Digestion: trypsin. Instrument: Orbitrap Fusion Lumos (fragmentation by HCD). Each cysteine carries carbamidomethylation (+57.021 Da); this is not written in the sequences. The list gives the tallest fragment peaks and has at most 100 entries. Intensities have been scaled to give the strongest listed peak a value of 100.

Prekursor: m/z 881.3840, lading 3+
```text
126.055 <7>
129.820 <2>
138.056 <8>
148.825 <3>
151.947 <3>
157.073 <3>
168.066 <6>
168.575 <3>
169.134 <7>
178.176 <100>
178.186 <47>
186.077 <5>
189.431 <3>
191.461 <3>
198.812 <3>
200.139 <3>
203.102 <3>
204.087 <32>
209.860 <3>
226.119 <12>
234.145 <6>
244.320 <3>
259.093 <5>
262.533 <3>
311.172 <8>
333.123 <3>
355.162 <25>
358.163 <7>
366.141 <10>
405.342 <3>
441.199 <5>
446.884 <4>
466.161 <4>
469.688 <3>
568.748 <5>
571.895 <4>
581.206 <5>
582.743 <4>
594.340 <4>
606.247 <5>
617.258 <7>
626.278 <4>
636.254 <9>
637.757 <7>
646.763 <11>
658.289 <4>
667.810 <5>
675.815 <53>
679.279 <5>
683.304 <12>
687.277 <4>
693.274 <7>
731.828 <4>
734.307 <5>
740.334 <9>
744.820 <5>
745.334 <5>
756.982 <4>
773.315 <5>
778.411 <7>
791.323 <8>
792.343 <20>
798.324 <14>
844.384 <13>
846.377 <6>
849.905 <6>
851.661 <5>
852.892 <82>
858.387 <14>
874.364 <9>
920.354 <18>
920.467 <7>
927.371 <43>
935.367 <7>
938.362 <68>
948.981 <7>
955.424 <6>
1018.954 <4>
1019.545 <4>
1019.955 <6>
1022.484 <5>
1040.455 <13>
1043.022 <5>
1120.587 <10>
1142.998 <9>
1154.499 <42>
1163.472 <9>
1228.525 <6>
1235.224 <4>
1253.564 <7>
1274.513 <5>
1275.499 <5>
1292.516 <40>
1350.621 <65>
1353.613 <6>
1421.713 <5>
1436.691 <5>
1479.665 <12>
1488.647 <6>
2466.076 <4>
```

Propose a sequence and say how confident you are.
1. EEVTM(ox)QGM(ox)PQEPVNIEDGDNYSK - high

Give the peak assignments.
y(2) 234.145
y(5) 626.278
y(6) 683.304
y(7) 798.324
y(8) 927.371
y(9) 1040.455
y(10) 1154.499
y(11) 1253.564
y(12) 1350.621
y(12)(2+) 675.815
y(13) 1479.665
y(13)(2+) 740.334
y(15)(2+) 852.892
y(18)(2+) 1018.954
y(20)(2+) 1142.998
b(2) 259.093
b(3) 358.163
b(5) 606.247
b(6) 734.307
b(7) 791.323
b(8) 938.362
b(10) 1163.472
b(11) 1292.516
b(13) 1488.647
y(10)-18(2+) 568.748
y(13)-17(2+) 731.828
y(15)-17(2+) 844.384
b(4)-18 441.199
b(7)-18 773.315
b(8)-64 874.364
b(8)-18 920.354
b(11)-64 1228.525
b(11)-18 1274.513
b(11)-17 1275.499
PQ internal 226.119
PVN internal 311.172
M(ox)QG internal 333.123
PQE internal 355.162

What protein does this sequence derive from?
Ankyrin-2 (Ank2, Q8C8R3, Mus musculus), residues 3857 to 3879.

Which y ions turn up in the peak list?
y2, y5, y6, y7, y8, y9, y10, y11, y12, y13, y15, y18 and y20.

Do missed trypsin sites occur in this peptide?
No missed cleavages.

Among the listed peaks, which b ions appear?
b2, b3, b5, b6, b7, b8, b10, b11 and b13.